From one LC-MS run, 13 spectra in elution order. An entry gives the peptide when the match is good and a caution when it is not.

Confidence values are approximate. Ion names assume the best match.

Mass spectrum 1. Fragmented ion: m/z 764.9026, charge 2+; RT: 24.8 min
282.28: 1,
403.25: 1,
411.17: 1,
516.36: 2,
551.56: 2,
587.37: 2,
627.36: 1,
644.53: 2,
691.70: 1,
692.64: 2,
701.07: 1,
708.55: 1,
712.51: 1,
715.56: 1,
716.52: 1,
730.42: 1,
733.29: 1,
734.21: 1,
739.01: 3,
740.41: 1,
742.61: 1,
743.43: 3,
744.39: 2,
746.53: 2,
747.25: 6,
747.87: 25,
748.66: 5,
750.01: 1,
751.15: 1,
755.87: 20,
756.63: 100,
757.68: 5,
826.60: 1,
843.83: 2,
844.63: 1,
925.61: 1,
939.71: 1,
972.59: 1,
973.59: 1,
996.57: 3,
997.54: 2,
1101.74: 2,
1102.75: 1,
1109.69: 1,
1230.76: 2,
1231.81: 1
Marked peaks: none made
Putative IDs: no confident match

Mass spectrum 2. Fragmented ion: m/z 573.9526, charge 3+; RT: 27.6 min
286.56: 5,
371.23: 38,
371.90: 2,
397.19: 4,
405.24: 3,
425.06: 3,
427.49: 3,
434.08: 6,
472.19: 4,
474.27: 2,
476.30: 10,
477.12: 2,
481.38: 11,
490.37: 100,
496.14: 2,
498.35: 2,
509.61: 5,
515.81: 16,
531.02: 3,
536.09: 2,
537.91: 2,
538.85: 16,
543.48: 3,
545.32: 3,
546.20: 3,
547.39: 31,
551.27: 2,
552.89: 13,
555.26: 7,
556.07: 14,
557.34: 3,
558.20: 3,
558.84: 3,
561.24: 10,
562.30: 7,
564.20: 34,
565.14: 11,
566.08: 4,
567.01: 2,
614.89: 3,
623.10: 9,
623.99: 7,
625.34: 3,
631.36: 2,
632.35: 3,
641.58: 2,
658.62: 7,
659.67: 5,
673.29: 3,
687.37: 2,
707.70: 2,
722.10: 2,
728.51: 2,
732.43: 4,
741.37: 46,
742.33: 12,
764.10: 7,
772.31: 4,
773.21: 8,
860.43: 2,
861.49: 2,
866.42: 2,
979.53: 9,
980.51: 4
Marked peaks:
mz,ion
741.37,y7
371.23,y7^2+
405.24,b9^2+
866.42,b10
979.53,b11
490.37,b11^2+
773.21,b17^2+
481.38,b11-H2O^2+
742.33,y7 isotope
Putative IDs:
1) GARGEPGPSGLP[Oxidation]GPP[Oxidation]GER	60%
2) GARGEPGPSGLPGP[Oxidation]P[Oxidation]GER	15%

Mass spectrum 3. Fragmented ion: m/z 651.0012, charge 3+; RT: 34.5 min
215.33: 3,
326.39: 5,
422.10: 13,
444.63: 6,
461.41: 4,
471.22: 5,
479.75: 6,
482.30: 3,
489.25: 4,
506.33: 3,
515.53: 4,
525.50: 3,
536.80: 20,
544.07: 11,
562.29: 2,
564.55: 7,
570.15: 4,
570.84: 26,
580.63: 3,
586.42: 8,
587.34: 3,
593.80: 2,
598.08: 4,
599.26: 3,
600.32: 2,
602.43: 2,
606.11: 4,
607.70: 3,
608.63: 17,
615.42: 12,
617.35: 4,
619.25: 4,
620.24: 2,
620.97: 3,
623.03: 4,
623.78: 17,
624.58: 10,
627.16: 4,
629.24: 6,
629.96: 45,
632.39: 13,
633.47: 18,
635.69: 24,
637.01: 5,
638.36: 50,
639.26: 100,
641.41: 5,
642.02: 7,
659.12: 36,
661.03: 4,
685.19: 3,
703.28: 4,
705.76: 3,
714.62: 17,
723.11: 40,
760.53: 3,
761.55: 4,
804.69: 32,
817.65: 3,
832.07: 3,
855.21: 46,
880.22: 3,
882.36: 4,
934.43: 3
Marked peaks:
mz,ion
422.10,y6^2+
544.07,y8^2+
608.63,y9^2+
659.12,y10^2+
723.11,y11^2+
804.69,y12^2+
536.80,y12^3+
855.21,y13^2+
633.47,b10^2+
Putative IDs:
1) ELTYQTEEDRK[Carbamyl]NILR	45%
2) ELTYQTEEDRK[Carbamyl]NLLR	45%

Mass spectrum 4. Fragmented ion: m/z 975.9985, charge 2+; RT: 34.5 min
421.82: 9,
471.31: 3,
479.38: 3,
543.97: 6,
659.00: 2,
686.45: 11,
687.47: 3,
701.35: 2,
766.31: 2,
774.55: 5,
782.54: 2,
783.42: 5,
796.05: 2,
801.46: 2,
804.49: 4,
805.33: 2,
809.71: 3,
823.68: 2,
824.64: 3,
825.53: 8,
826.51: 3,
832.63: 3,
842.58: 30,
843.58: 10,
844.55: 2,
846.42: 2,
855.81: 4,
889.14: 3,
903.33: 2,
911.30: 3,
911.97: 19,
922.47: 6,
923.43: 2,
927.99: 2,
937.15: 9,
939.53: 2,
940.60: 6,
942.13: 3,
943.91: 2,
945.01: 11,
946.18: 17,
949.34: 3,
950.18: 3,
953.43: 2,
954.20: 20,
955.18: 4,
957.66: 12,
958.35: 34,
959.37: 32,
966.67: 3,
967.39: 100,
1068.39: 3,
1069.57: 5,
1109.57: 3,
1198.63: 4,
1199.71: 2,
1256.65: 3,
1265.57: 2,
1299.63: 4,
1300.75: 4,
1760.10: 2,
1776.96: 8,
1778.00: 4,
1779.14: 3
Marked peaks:
mz,ion
686.45,y5
842.58,y6
957.66,y7
543.97,y8^2+
659.00,y10^2+
804.49,y12^2+
911.97,y14^2+
1109.57,b9
1265.57,b10
1776.96,b14
824.64,y6-H2O
825.53,y6-NH3
939.53,y7-H2O
940.60,y7-NH3
1069.57,y8-NH3
1198.63,y9-NH3
1299.63,y10-NH3
967.39,parent-H2O^2+
687.47,y5 isotope
826.51,y6-NH3 isotope
843.58,y6 isotope
1199.71,y9-NH3 isotope
1300.75,y10-NH3 isotope
1778.00,b14 isotope
Putative IDs:
1) ELTYQTEEDRK[Carbamidomethyl]NVLR	70%

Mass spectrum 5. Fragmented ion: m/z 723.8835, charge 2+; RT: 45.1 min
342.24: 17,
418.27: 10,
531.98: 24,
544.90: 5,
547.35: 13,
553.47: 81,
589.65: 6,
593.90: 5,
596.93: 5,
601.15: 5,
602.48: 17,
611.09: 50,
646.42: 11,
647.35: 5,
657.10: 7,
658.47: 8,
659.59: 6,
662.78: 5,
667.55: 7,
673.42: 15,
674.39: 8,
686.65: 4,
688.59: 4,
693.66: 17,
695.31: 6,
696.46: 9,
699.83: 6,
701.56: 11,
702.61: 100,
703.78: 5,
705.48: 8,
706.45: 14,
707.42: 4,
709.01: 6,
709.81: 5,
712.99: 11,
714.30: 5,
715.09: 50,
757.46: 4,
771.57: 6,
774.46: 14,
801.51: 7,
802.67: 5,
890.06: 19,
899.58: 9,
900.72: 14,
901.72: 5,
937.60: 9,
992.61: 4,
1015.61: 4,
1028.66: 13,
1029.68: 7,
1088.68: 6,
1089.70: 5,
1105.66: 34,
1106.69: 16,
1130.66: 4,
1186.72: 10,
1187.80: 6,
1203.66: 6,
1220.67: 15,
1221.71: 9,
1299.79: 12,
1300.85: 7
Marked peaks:
mz,ion
547.35,y5
646.42,y6
774.46,y7
937.60,y8
1105.66,y10
553.47,y10^2+
1220.67,y11
611.09,y11^2+
667.55,y12^2+
342.24,b3
673.42,b6
801.51,b7
1015.61,b9
1186.72,b10
757.46,y7-NH3
1088.68,y10-NH3
1203.66,y11-NH3
715.09,parent-H2O^2+
647.35,y6 isotope
674.39,b6 isotope
802.67,b7 isotope
1089.70,y10-NH3 isotope
1106.69,y10 isotope
1187.80,b10 isotope
1221.71,y11 isotope
Putative IDs:
1) ILDPAYQVDK[Carbamyl]GGK	90%

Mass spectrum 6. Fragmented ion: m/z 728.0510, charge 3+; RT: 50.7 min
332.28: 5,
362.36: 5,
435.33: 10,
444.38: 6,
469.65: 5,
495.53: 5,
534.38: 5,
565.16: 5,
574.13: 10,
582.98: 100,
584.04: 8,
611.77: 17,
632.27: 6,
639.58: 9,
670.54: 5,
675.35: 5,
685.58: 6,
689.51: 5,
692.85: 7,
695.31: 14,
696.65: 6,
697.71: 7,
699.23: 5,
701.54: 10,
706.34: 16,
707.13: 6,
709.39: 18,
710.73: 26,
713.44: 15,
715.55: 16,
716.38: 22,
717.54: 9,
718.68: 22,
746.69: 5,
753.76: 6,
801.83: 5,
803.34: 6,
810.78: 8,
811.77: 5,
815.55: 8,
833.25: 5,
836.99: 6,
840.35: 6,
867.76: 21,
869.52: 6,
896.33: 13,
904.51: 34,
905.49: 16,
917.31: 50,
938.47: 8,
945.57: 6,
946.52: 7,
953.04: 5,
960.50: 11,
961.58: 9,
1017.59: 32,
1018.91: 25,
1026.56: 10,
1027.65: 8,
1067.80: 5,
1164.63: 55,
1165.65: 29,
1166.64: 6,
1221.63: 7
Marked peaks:
mz,ion
362.36,y3
938.47,y8
1164.63,y10
582.98,y10^2+
639.58,y11^2+
718.68,y13^2+
867.76,y16^2+
917.31,y17^2+
611.77,y17^3+
715.55,b13^2+
1018.91,b18^2+
709.39,y13-H2O^2+
332.28,b2-H2O
706.34,b13-H2O^2+
1165.65,y10 isotope
Putative IDs:
1) YK[Carboxymethyl]VLNASAIPEGQYIDSKK	70%

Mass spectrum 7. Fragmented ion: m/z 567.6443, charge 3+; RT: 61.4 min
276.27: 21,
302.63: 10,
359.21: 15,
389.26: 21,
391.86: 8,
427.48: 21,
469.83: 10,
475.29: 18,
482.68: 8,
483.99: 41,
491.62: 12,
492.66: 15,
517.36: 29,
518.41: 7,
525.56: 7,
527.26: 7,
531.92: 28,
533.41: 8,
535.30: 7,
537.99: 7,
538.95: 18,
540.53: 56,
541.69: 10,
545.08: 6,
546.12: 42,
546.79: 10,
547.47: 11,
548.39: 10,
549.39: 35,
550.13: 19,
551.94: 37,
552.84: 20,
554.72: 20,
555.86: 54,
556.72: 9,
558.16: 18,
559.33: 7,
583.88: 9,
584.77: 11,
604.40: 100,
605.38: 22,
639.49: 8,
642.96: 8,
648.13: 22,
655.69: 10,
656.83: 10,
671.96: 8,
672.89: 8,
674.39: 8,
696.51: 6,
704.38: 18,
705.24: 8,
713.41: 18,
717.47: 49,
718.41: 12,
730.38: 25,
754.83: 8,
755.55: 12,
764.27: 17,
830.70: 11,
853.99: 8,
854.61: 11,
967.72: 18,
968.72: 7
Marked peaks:
mz,ion
276.27,y2
389.26,y3
517.36,y4
604.40,y5
717.47,y6
830.70,y7
672.89,y11^2+
730.38,y12^2+
549.39,b9^2+
656.83,b11^2+
713.41,b12^2+
764.27,b13^2+
483.99,b8-H2O^2+
540.53,b9-H2O^2+
583.88,b10-H2O^2+
704.38,b12-H2O^2+
518.41,y4 isotope
605.38,y5 isotope
718.41,y6 isotope
Putative IDs:
1) QLDEK[Carbamidomethyl]EALISQLTR	25%
2) QLDE[Carbamidomethyl]KEALISQLTR	25%
3) QLDEKE[Carbamidomethyl]ALISQLTR	15%

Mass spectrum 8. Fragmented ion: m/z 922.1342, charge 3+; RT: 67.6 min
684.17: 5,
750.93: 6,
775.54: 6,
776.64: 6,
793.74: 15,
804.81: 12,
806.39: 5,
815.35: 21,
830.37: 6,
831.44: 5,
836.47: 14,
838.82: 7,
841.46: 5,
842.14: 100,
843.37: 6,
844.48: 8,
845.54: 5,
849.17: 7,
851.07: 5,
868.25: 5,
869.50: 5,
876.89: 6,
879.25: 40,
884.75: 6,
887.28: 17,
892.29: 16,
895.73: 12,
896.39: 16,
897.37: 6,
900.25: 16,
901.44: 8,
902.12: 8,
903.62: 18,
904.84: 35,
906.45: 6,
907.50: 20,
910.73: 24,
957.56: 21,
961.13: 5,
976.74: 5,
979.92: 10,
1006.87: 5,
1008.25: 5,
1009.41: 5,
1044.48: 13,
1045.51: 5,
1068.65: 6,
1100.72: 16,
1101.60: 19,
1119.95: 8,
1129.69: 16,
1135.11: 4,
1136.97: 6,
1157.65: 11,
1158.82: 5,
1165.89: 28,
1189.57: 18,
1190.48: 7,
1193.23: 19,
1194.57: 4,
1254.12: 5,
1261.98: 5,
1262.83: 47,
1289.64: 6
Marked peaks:
mz,ion
844.48,y7
1157.65,y10
815.35,y14^2+
879.25,y15^2+
979.92,y17^2+
1100.72,y19^2+
842.14,y21^3+
804.81,b13^2+
896.39,b15^2+
961.13,b16^2+
1068.65,b18^2+
1044.48,y9 or y18^2+
845.54,y7 isotope
1158.82,y10 isotope
Putative IDs:
1) IQHE[Carbamidomethyl]LEEAEERADIAESQVNKLR	15%
2) LQHE[Carbamidomethyl]LEEAEERADIAESQVNKLR	15%
3) IQH[Carbamidomethyl]ELEEAEERADIAESQVNKLR	10%
4) IQHELEEAEERAD[Carbamidomethyl]IAESQVNKLR	10%

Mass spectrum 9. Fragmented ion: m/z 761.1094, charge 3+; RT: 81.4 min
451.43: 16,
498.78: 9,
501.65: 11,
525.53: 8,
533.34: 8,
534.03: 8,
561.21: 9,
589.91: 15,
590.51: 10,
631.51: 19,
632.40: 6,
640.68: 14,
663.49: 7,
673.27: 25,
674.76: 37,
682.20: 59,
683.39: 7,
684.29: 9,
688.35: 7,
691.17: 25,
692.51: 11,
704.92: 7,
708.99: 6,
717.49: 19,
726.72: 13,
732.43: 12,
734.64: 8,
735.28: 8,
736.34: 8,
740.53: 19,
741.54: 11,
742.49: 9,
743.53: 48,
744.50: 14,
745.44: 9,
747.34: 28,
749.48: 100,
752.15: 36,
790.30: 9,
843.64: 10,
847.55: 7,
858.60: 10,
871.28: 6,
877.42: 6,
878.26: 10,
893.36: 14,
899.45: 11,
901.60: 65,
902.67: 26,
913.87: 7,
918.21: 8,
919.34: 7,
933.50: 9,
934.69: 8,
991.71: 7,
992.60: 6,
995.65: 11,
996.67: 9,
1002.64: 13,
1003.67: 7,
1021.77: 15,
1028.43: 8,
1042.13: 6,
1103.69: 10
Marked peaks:
mz,ion
901.60,y8
451.43,y8^2+
1002.64,y9
1103.69,y10
991.71,y17^2+
684.29,b6
589.91,b10^2+
640.68,b11^2+
673.27,y6-H2O
631.51,b11-H2O^2+
691.17,b12^2+ or y6
902.67,y8 isotope
1003.67,y9 isotope
Putative IDs:
1) LSVDLRPLK[Carbamyl]ITTPLTDQTVK	40%

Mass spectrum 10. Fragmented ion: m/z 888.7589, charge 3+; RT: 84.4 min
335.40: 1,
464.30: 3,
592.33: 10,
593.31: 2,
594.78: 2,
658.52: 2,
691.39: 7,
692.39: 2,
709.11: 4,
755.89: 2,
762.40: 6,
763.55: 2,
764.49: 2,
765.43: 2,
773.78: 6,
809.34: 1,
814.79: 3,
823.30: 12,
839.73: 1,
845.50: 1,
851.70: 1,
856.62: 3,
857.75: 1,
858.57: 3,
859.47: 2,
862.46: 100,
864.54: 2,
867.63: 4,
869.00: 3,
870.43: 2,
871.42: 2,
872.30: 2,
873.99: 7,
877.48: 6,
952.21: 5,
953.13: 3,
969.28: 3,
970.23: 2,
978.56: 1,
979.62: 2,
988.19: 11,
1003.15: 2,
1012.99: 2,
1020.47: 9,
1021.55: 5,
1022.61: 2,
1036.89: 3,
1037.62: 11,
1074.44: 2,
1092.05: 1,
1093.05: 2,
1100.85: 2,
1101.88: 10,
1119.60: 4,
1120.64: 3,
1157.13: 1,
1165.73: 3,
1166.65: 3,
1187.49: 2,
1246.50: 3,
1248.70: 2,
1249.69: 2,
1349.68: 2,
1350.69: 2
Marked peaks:
mz,ion
464.30,y3
592.33,y4
691.39,y5
762.40,y6
1020.47,y8
1119.60,y9
1349.68,y11
709.11,b12^2+
823.30,b14^2+
952.21,b16^2+
1165.73,b20^2+
764.49,b13-H2O^2+
593.31,y4 isotope
692.39,y5 isotope
763.55,y6 isotope
1021.55,y8 isotope
1120.64,y9 isotope
Putative IDs:
1) [Carbamidomethyl]-KKMDADLSQLQTEVEEAVQEC[Carbamidomethyl]R	20%
2) KK[Carbamidomethyl]MDADLSQLQTEVEEAVQEC[Carbamidomethyl]R	15%
3) K[Carbamidomethyl]KMDADLSQLQTEVEEAVQEC[Carbamidomethyl]R	10%
4) KKM[Carbamidomethyl]DADLSQLQTEVEEAVQEC[Carbamidomethyl]R	10%

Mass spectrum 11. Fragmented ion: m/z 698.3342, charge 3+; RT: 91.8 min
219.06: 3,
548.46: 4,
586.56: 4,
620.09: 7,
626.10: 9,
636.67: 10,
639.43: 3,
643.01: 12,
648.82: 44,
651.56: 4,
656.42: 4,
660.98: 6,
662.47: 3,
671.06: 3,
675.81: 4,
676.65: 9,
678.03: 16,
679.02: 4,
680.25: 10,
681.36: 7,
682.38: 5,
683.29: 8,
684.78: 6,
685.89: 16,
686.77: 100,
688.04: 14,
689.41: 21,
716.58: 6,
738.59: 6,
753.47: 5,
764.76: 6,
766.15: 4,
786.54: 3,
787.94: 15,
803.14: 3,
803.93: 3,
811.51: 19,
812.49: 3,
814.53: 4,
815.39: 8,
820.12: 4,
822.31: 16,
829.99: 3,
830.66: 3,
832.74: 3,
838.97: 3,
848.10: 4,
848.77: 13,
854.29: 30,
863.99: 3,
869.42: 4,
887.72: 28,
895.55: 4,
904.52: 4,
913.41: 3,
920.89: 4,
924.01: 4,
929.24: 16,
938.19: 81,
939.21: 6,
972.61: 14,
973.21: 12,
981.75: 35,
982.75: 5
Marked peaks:
mz,ion
219.06,y2
680.25,y6
822.31,b14^2+
887.72,b15^2+
938.19,b16^2+
981.75,b17^2+
972.61,b17-H2O^2+
Putative IDs:
1) [Carbamidomethyl]-YKAISDELDHALNDMTSI	25%
2) YKAISDELDH[Carbamidomethyl]ALNDMTSI	15%
3) YKAISDELD[Carbamidomethyl]HALNDMTSI	10%
4) YK[Carbamidomethyl]AISDELDHALNDMTSI	5%

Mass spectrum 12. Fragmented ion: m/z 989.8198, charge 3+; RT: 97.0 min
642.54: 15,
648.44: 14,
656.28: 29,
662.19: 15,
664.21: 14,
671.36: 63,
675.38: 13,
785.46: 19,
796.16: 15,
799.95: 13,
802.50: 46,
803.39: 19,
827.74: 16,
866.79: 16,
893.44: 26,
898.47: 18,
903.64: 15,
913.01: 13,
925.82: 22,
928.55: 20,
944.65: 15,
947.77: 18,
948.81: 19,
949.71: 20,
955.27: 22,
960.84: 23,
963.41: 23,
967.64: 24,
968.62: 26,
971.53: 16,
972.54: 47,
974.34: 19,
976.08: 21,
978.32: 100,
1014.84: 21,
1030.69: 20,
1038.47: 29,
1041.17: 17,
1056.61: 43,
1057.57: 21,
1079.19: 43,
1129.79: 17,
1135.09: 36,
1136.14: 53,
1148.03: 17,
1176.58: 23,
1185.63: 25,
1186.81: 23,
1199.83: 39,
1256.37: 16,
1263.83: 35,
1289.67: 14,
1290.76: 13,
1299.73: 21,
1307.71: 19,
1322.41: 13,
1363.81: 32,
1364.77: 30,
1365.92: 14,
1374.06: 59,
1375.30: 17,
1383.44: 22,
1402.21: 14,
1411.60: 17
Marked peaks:
mz,ion
656.28,y5
785.46,y6
898.47,y7
1056.61,y9
1185.63,y10
893.44,y16^2+
1135.09,y20^2+
1263.83,y22^2+
1363.81,y24^2+
1289.67,b23^2+
1057.57,y9 isotope
1186.81,y10 isotope
Putative IDs:
1) QLEAEKLELQSALEEAEASLEHEE[Carbamidomethyl]GK	15%
2) QLEAEKLELQSALEEAEASLEH[Carbamidomethyl]EEGK	15%
3) QLEAEKLELQSALEEAEASLEHE[Carbamidomethyl]EGK	10%

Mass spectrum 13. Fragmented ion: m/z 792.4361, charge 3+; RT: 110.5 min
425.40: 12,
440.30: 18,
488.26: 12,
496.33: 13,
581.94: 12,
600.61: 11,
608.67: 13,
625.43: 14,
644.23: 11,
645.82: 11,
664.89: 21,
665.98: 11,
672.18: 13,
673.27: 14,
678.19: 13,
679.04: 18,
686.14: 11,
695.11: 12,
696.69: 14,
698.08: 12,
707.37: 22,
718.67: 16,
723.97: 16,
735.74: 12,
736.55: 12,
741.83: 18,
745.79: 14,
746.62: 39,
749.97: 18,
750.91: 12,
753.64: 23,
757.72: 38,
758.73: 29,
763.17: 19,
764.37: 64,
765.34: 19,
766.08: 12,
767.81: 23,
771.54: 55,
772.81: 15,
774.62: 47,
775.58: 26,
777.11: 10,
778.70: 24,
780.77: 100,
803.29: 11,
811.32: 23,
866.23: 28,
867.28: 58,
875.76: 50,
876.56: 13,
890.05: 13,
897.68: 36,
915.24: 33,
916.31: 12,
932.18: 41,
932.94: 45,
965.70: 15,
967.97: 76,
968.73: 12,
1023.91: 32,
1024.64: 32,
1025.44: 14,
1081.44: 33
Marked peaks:
mz,ion
625.43,y5
965.70,y8
932.18,y15^2+
967.97,y16^2+
1023.91,y17^2+
875.76,y14^2+ or b15^2+
Putative IDs:
1) QSILAIQNEVEK[Carbamidomethyl]VIQSYSIR	15%
2) QSILAIQNE[Carbamidomethyl]VEKVIQSYSIR	10%
3) QSILAIQNEVE[Carbamidomethyl]KVIQSYSIR	10%

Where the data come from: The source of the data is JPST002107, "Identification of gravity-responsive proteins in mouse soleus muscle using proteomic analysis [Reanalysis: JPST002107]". The sample is from Mus musculus. Sample conditions: strain: C57BL/6J; material: soleus muscle; treatment: hindlimb unloading. Protein cleavage by trypsin. MS instrument: LTQ Orbitrap Elite. Fragment tolerance: 0.5 m/z.